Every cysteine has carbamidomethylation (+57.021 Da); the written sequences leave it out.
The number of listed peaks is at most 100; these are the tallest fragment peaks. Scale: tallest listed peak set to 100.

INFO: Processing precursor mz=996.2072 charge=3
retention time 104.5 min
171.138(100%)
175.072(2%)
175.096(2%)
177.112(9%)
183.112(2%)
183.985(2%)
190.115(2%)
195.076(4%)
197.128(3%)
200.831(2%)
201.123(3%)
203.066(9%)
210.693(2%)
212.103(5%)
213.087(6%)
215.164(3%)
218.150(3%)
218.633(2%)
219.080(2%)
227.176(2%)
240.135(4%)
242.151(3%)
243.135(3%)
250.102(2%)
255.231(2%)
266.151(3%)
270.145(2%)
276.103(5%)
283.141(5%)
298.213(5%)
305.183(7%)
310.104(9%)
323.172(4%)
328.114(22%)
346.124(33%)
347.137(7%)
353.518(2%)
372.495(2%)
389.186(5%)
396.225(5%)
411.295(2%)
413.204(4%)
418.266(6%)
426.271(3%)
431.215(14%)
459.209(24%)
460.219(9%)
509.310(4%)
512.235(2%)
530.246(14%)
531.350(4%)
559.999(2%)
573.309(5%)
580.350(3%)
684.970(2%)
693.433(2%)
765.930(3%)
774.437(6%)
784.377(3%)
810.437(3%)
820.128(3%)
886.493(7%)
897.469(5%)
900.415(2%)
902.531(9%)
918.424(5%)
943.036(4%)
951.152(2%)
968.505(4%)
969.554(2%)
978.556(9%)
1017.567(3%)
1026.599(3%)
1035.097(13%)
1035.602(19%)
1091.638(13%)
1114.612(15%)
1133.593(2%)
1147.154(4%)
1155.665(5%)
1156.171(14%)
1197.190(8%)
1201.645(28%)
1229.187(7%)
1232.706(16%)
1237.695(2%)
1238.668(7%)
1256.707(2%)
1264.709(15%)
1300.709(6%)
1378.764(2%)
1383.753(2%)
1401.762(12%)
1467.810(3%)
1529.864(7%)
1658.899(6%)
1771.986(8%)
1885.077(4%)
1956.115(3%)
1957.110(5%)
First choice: (+42.01)-TSDIAM(+15.99)QLIAILEKTVSPDKNELLSAK
Reliability: high, 99%
Other contenders: none
Calculated mass: 2985.5944 Da
Precursor mass error: +1.8 ppm
Explained intensity: 64%
Cleavages seen: 23 of 26
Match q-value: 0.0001
From protein: Importin subunit beta (Fs(2)Ket, O18388)
Protein positions: 2-28
Measured neutral mass: 2985.600 Da
Interpreted peaks:
175.072 internal SD-28
201.123 y2-17
203.066 internal SD
213.087 b2-18
218.150 y2
219.080 internal AM(+15.99)
227.176 internal LI
242.151 internal QL
243.135 internal LE
276.103 internal M(+15.99)Q
298.213 internal LIA
305.183 y3
328.114 b3-18
346.124 b3
347.137 internal AM(+15.99)Q
389.186 internal M(+15.99)QL
411.295 internal LIAI
418.266 y4
426.271 internal QLIA
431.215 a4
459.209 b4
512.235 b5-18
530.246 b5
531.350 y5
774.437 y7
886.493 y16(2+)
900.415 b8-18
902.531 y8
918.424 b8
943.036 y17(2+)
969.554 y18-18(2+)
978.556 y18(2+)
1017.567 y9
1035.097 y19(2+)
1035.602 y19(2+) 13C
1091.638 y20(2+)
1114.612 y10
1147.154 y21-17(2+)
1155.665 y21(2+)
1156.171 y21(2+) 13C
1197.190 y22-64(2+)
1201.645 y11
1229.187 y22(2+)
1232.706 y23-64(2+)
1264.709 y23(2+)
1300.709 y12
1378.764 y25(2+)
1383.753 y13-18
1401.762 y13
1529.864 y14
1658.899 y15
1771.986 y16
1885.077 y17
1956.115 y18
1957.110 y18 13C

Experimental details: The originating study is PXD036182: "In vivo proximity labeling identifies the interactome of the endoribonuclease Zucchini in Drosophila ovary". Sample source (organism): Drosophila melanogaster. Sample conditions: material: ovary; genotype: transgenic Zucchini-TurboID; treatment: bait: Zucchini-TurboID; extract: streptavidin-enriched biotinylated peptides. The protease used was trypsin. Acquisition details: instrument Orbitrap Eclipse, fragmentation HCD.